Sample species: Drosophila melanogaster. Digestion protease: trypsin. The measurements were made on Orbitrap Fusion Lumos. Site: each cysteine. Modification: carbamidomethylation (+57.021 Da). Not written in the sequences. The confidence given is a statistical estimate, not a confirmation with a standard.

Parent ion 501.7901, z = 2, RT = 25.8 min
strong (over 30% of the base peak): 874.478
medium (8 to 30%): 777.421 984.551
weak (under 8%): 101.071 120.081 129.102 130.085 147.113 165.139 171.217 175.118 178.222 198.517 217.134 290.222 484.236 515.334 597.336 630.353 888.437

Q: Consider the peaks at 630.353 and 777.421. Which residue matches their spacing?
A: The spacing comes out at 147.068. That corresponds to phenylalanine (F), residue mass 147.068.

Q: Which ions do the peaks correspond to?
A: 175.12 y1 | 515.33 y4 | 630.35 y5 | 777.42 y6 | 874.48 y7 | 101.07 Imm-Q | 120.08 Imm-F

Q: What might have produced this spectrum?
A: KPFDQVIR
P(correct): 99%